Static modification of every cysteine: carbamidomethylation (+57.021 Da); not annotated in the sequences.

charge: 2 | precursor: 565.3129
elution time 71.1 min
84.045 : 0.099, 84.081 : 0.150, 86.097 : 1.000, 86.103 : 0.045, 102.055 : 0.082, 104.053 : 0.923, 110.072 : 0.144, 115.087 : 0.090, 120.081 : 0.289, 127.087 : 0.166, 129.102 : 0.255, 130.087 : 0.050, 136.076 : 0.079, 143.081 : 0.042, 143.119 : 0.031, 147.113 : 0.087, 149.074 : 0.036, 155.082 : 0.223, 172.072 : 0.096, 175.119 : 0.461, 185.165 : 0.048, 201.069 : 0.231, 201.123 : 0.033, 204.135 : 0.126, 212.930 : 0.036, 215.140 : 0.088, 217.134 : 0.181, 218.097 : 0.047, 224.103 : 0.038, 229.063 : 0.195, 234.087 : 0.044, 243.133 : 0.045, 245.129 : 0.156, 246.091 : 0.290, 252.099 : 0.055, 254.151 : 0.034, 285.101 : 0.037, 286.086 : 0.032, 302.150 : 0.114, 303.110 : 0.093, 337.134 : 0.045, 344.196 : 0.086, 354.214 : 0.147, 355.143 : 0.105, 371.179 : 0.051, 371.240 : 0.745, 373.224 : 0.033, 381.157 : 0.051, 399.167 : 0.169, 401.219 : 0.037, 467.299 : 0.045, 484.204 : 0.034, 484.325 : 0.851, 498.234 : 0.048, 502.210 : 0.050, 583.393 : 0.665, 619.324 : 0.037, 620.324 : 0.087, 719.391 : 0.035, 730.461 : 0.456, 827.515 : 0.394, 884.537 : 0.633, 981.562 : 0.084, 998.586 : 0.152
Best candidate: MNGPFVLPVR, probability 0.99
Modified residues: none
Elemental formula: C52H84N14O12S
Calculated monoisotopic mass: 1128.6114 Da
Explained intensity: 75%
Bonds covered: 8 of 9
Measured neutral mass: 1128.611 Da
Residues the ladder does not order: P8-V9
Marked peaks:
y1: 175.119
y3: 371.240
y4: 484.325
y5: 583.393
y6: 730.461
y7: 827.515
y8: 884.537
y9: 998.586
b2: 246.091
b3: 303.110
y3-NH3: 354.214
y4-NH3: 467.299
b2-NH3: 229.063
b3-H2O: 285.101
b3-NH3: 286.086
a2: 218.097
int. GP-CO: 127.087
int. GP: 155.082
int. NG: 172.072
int. PF-CO: 217.134
int. PF: 245.129
int. GPF: 302.150
int. PFV: 344.196
int. GPFV: 401.219
L/I immonium: 86.097
M immonium: 104.053
F immonium: 120.081

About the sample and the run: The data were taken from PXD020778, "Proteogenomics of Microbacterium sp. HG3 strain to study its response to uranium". The sample material stems from Microbacterium sp. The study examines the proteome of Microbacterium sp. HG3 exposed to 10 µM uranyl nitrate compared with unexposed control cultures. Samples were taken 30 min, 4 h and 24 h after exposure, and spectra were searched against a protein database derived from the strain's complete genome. Proteins were subjected to digestion with trypsin. The experiment used Q Exactive HF as its mass spectrometer.